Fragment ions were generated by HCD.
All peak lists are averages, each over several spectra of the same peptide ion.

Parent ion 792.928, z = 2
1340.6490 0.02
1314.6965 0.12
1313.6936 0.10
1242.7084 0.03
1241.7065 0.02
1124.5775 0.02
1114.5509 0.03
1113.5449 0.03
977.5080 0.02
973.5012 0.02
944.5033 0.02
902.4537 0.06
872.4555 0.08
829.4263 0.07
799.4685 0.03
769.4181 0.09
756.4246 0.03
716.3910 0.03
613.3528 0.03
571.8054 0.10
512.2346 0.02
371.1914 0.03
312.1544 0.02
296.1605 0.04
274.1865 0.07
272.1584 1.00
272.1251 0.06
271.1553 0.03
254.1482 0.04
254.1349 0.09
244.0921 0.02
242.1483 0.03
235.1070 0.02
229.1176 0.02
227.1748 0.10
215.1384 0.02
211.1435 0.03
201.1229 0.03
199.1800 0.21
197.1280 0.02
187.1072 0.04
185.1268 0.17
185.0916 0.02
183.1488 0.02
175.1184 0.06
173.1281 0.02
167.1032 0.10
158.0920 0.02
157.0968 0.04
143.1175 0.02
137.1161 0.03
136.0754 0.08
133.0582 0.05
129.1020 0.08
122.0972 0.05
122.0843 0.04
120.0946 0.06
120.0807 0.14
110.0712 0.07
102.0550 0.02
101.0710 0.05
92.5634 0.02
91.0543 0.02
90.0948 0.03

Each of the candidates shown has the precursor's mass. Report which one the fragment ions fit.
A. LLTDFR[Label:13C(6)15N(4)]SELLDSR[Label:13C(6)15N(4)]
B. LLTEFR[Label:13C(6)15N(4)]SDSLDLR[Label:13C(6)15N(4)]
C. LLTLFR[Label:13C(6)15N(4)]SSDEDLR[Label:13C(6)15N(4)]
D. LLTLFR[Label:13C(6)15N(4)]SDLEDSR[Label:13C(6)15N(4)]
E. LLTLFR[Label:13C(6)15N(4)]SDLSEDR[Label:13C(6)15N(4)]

Answer: A, LLTDFR[Label:13C(6)15N(4)]SELLDSR[Label:13C(6)15N(4)]. Tally of matched b and y ions: 8 for A, 3 for B, 2 for C, 4 for D and 2 for E.

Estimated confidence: 99%
Assigned peaks: 185.13 is y1, 272.16 is y2, 613.35 is y5, 829.43 is y7, 571.81 is y9^2, 227.17 is b2, 756.42 is b6, 1313.69 is b11, 254.15 is y2-H2O, 199.18 is a2, 197.13 is int(LT-H2O), 201.12 is int(LD-CO), 215.14 is int(LT), 229.12 is int(LD), 102.06 is immonium E, 120.08 is immonium F, 1314.70 is b11 isotope